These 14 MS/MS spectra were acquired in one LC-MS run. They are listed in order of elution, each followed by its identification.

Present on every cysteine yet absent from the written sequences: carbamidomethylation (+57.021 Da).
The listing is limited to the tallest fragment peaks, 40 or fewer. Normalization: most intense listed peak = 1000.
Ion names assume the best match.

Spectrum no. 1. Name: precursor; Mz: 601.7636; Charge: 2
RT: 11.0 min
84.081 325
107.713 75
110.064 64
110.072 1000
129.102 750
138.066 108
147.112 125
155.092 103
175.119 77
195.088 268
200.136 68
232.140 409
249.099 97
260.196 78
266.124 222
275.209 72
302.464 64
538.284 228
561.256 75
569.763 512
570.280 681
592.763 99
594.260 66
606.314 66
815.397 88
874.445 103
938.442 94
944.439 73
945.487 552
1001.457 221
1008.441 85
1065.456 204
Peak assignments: 175.119: y1, 232.140: y2, 1008.441: y9, 1065.456: y10, 195.088: b2, 815.397: y8-CH4SO, 944.439: y9-CH4SO, 569.763: parent-CH4SO++, 592.763: parent-H2O++, 110.072: Imm-H
Top hit: HGESAM[+15.9949]NLDGR
Match confidence: 0.90
Mass error: -1.6 ppm | Intensity explained: 40% | Backbone bonds with an ion: 4 of 10 | Measured neutral mass: 1201.513 Da

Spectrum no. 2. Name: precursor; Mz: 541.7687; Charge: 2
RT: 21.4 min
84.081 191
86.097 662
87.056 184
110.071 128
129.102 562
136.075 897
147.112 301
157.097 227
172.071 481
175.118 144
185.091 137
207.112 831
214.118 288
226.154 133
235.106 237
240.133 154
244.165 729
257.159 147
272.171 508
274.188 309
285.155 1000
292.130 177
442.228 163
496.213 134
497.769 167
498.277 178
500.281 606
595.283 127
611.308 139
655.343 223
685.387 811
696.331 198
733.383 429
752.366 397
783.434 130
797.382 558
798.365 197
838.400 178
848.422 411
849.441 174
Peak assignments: 147.112: y1, 500.281: y5, 848.422: y8, 235.106: b2, 292.130: b3, 129.102: y1-H2O, 257.159: y2-H2O, 611.308: y6-NH3, 207.112: a2, 84.081: Imm-K-NH3, 136.075: Imm-Y
Top hit: AYGYQPGAQK
Match confidence: 0.90
Mass error: +3.3 ppm | Intensity explained: 33% | Backbone bonds with an ion: 4 of 9 | Measured neutral mass: 1081.523 Da

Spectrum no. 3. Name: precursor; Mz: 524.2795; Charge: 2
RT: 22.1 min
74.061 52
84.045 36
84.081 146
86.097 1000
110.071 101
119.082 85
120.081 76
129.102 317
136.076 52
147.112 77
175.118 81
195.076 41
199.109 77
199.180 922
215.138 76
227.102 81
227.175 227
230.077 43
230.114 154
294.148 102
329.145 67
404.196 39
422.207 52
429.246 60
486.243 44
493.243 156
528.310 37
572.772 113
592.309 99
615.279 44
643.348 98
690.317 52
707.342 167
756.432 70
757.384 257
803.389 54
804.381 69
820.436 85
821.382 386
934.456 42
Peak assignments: 147.112: y1, 294.148: y2, 422.207: y3, 493.243: y4, 592.309: y5, 707.342: y6, 821.382: y7, 934.456: y8, 227.175: b2, 129.102: y1-H2O, 404.196: y3-H2O, 429.246: y4-CH4SO, 528.310: y5-CH4SO, 690.317: y6-NH3, 757.384: y7-CH4SO, 199.180: a2, 230.077: ND internal, 329.145: NDV internal, 84.045: Imm-Q-NH3, 84.081: Imm-K-NH3, 86.097: Imm-L/I
Top hit: IINDVAQM[+15.9949]K
Match confidence: 0.99
Mass error: +1.4 ppm | Intensity explained: 75% | Backbone bonds with an ion: 8 of 8 | Measured neutral mass: 1046.544 Da

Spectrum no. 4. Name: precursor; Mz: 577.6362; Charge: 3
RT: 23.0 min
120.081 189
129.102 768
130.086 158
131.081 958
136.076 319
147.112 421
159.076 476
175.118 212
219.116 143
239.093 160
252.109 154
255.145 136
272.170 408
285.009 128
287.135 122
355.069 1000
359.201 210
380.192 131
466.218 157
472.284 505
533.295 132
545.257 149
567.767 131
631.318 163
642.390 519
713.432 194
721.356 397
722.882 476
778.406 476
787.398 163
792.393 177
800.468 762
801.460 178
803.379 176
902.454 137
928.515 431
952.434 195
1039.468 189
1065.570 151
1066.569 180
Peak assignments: 175.118: y1, 272.170: y2, 359.201: y3, 472.284: y4, 642.390: y6, 713.432: y7, 800.468: y8, 928.515: y9, 1065.570: y10, 533.295: y10++, 722.882: y13++, 159.076: b2, 287.135: b3, 803.379: b7, 466.218: b8++, 545.257: b10++, 255.145: y2-NH3, 778.406: y14-NH3++, 721.356: b14-H2O++, 131.081: a2, 380.192: LEH internal, 1066.569: y10 iso1
Top hit: SAQLEHHQSAGLISPR
Match confidence: 0.99
Mass error: +0.5 ppm | Intensity explained: 61% | Backbone bonds with an ion: 11 of 15 | Measured neutral mass: 1729.887 Da

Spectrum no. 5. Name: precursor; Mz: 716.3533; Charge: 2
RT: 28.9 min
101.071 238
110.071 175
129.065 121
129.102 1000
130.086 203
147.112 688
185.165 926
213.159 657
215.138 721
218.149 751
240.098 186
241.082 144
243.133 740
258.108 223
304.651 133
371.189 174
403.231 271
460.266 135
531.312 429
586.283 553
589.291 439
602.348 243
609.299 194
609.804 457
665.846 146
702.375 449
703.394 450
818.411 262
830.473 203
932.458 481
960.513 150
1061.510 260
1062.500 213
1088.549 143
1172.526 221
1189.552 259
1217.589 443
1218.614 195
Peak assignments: 147.112: y1, 218.149: y2, 531.312: y5, 602.348: y6, 703.394: y7, 818.411: y8, 932.458: y9, 1061.510: y10, 1189.552: y11, 243.133: b2, 371.189: b3, 129.102: y1-H2O, 130.086: y1-NH3, 1172.526: y11-NH3, 586.283: y11-H2O++, 215.138: a2, 240.098: EQ-H2O internal, 258.108: EQ internal, 101.071: Imm-Q
Top hit: IEQENDTAAEIAK
Match confidence: 0.99
Mass error: +2.2 ppm | Intensity explained: 59% | Backbone bonds with an ion: 9 of 12 | Measured neutral mass: 1430.692 Da
Another precursor seems to contribute: VLEEEKLADNAAK [z=2] - 213.159: b2, 403.231: y4, 589.291: y6, 702.375: y7, 830.473: y8, 1088.549: y10, 1217.589: y11

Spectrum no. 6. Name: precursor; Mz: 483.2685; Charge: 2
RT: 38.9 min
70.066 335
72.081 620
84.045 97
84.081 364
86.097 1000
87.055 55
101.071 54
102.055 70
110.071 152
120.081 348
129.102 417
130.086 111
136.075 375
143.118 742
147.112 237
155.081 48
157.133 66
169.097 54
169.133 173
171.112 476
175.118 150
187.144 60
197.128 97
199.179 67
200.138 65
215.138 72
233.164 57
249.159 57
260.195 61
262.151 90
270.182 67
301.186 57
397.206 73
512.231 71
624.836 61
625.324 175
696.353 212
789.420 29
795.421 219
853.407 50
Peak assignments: 147.112: y1, 397.206: y3, 512.231: y4, 625.324: y5, 696.353: y6, 795.421: y7, 171.112: b2, 270.182: b3, 129.102: y1-H2O, 130.086: y1-NH3, 143.118: a2, 72.081: Imm-V, 84.081: Imm-K-NH3, 86.097: Imm-L/I, 136.075: Imm-Y
Top hit: AVVAIDSYK
Match confidence: 0.99
Mass error: -0.5 ppm | Intensity explained: 68% | Backbone bonds with an ion: 6 of 8 | Measured neutral mass: 964.522 Da

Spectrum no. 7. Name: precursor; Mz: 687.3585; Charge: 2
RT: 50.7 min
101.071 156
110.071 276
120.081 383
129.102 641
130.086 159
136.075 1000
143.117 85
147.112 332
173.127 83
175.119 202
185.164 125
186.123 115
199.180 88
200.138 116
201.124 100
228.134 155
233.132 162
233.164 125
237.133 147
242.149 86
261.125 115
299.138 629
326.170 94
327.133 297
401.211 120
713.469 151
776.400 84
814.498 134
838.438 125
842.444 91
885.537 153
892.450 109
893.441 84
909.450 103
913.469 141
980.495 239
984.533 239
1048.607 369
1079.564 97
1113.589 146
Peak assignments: 175.119: y1, 401.211: y3, 984.533: y9, 1113.589: y10, 261.125: b2, 326.170: b3-CH4SO, 233.132: a2
Top hit: M[+15.9949]LEGTIVNVPER
Match confidence: 0.90
Mass error: +0.3 ppm | Intensity explained: 13% | Backbone bonds with an ion: 4 of 11 | Measured neutral mass: 1372.702 Da

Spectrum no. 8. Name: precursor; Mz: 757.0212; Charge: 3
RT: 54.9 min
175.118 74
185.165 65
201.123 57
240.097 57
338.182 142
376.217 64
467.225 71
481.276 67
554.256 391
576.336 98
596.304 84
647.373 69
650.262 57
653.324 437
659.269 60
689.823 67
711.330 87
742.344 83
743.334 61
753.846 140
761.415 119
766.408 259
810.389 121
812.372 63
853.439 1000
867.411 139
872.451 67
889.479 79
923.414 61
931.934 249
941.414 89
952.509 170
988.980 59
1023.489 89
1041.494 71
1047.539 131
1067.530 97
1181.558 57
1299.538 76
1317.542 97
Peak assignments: 175.118: y1, 338.182: y2, 467.225: y3, 554.256: y4, 653.324: y5, 766.408: y6, 853.439: y7, 952.509: y8, 1067.530: y9, 1317.542: b11, 659.269: b11++, 240.097: b2-H2O, 481.276: b4-H2O, 596.304: b5-H2O, 711.330: b6-H2O, 812.372: b7-H2O, 941.414: b8-H2O, 1299.538: b11-H2O, 650.262: b11-H2O++, 201.123: SL internal
Top hit: EQKLDDTEENDVSLVSEYR
Match confidence: 0.99
Mass error: +1.1 ppm | Intensity explained: 64% | Backbone bonds with an ion: 9 of 18 | Measured neutral mass: 2268.042 Da

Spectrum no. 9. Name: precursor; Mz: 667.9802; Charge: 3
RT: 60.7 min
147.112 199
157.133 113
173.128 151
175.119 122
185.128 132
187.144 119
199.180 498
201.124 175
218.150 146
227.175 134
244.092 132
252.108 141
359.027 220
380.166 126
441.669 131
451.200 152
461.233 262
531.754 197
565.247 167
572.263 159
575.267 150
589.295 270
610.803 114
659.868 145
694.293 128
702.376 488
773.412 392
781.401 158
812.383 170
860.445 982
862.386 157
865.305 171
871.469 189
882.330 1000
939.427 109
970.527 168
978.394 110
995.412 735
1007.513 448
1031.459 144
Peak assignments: 147.112: y1, 218.150: y2, 461.233: y4, 589.295: y5, 702.376: y6, 773.412: y7, 860.445: y8, 1007.513: y9, 252.108: b2, 380.166: b4, 451.200: b5, 565.247: b6, 882.330: b9, 441.669: b9++, 995.412: b10, 201.124: y2-NH3, 572.263: y5-NH3, 865.305: b9-NH3, 978.394: b10-NH3, 157.133: AL-CO internal, 185.128: AL internal, 244.092: NE internal
Top hit: NHGAANSDDLFSALQNEAK
Match confidence: 0.99
Mass error: -0.0 ppm | Intensity explained: 68% | Backbone bonds with an ion: 13 of 18 | Measured neutral mass: 2000.919 Da

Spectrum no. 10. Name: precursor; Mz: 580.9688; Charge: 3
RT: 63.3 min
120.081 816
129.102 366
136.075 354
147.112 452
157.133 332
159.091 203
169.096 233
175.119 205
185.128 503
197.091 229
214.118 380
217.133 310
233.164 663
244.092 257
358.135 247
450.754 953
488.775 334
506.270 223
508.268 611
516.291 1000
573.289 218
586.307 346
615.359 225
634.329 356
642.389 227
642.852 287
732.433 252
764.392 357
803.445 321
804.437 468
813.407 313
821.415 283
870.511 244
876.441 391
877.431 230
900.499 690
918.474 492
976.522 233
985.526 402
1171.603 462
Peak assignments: 147.112: y1, 642.389: y5, 870.511: y7, 985.526: y8, 1171.603: y9, 586.307: y9++, 642.852: y10++, 764.392: y12++, 821.415: y13++, 214.118: b2, 129.102: y1-H2O, 634.329: y10-NH3++, 197.091: b2-NH3, 358.135: NNE internal, 159.091: Imm-W
Top hit: VNNELWDLDRPLEK
Match confidence: 0.99
Mass error: +0.2 ppm | Intensity explained: 31% | Backbone bonds with an ion: 8 of 13 | Measured neutral mass: 1739.885 Da

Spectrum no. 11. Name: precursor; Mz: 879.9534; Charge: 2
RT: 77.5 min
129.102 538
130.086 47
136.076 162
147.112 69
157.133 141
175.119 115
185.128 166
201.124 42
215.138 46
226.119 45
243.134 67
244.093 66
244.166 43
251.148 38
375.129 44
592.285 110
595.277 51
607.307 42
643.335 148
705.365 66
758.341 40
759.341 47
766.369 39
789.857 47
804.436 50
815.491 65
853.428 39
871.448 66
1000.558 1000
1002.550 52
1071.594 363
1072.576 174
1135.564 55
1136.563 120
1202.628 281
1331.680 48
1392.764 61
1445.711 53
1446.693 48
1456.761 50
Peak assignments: 175.119: y1, 592.285: y5, 705.365: y6, 804.436: y7, 1000.558: y9, 1071.594: y10, 1202.628: y11, 1331.680: y12, 1445.711: y13, 185.128: b2, 759.341: b7, 157.133: a2, 215.138: LE-CO internal, 243.134: LE internal, 244.093: EN internal, 375.129: NEM internal
Top hit: ALENEMAPVVIMATNR
Match confidence: 0.90
Mass error: +6.7 ppm | Intensity explained: 56% | Backbone bonds with an ion: 10 of 15 | Measured neutral mass: 1757.892 Da

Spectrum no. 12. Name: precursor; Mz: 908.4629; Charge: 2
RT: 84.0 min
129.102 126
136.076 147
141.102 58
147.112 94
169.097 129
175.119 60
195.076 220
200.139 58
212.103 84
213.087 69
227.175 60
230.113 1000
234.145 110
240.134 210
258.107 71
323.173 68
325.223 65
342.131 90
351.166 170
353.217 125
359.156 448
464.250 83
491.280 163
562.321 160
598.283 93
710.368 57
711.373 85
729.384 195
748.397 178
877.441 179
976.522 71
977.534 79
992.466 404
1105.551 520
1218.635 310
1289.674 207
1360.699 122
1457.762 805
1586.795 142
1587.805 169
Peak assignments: 147.112: y1, 234.145: y2, 491.280: y5, 562.321: y6, 748.397: y7, 877.441: y8, 992.466: y9, 1105.551: y10, 1218.635: y11, 1289.674: y12, 1360.699: y13, 1457.762: y14, 729.384: y14++, 1586.795: y15, 230.113: b2, 359.156: b3, 598.283: b6, 711.373: b7, 129.102: y1-H2O, 212.103: b2-H2O, 213.087: b2-NH3, 342.131: b3-NH3, 141.102: PA-CO internal, 169.097: PA internal, 227.175: LL internal, 240.134: PAA internal, 258.107: QE internal, 353.217: PAAL internal, 1587.805: y15 iso1
Top hit: TQEPAALLDEWAGSLSK
Match confidence: 0.99
Mass error: +3.4 ppm | Intensity explained: 86% | Backbone bonds with an ion: 13 of 16 | Measured neutral mass: 1814.911 Da

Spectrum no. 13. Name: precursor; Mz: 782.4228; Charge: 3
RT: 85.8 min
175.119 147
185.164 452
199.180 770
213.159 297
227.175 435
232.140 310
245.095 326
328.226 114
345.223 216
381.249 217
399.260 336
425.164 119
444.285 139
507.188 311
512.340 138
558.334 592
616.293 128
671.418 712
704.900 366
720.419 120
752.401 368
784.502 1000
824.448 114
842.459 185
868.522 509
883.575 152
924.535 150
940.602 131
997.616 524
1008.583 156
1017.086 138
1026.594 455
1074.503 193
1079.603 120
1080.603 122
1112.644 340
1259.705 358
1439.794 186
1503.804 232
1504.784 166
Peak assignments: 175.119: y1, 232.140: y2, 345.223: y3, 444.285: y4, 558.334: y5, 671.418: y6, 784.502: y7, 883.575: y8, 940.602: y9, 997.616: y10, 1112.644: y11, 1259.705: y12, 1503.804: y14, 752.401: y14++, 227.175: b2, 328.226: b3, 399.260: b4, 512.340: b5, 842.459: b8, 1439.794: y14-CH4SO, 381.249: b4-H2O, 824.448: b8-H2O, 199.180: a2, 185.164: VL-CO internal, 213.159: VL internal, 245.095: PM[+15.9949] internal, 507.188: PM[+15.9949]FD internal
Top hit: IITAIDSQPM[+15.9949]FDGGVLINVLGR
Match confidence: 0.99
Mass error: +0.2 ppm | Intensity explained: 77% | Backbone bonds with an ion: 17 of 21 | Measured neutral mass: 2344.247 Da

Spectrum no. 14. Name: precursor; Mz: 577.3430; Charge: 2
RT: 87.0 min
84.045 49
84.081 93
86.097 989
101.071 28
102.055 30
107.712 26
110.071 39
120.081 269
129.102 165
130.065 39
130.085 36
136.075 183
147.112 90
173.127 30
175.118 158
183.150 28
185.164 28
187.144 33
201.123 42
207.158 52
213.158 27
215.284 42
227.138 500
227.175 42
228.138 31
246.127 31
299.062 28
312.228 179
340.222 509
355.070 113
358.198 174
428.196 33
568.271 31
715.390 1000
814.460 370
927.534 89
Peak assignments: 175.118: y1, 715.390: y6, 358.198: y6++, 814.460: y7, 927.534: y8, 227.138: b2, 340.222: b3, 312.228: a3, 185.164: IV-CO internal, 213.158: IV internal, 227.175: LI internal, 428.196: PCVA internal, 86.097: Imm-L/I
Top hit: [+42.0106]-ALIVPCVAIR
Match confidence: 0.90
Mass error: +2.2 ppm | Intensity explained: 73% | Backbone bonds with an ion: 4 of 9 | Measured neutral mass: 1152.671 Da

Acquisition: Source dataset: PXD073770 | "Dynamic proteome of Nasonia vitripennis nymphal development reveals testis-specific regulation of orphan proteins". Species: Nasonia vitripennis. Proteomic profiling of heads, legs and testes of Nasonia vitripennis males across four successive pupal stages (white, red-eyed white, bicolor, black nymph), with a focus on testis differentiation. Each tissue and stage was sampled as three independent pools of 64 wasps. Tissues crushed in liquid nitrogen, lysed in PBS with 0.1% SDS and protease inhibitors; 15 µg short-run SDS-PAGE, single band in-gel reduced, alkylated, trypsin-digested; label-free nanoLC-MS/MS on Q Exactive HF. Protein cleavage by trypsin. The data come from Q Exactive HF.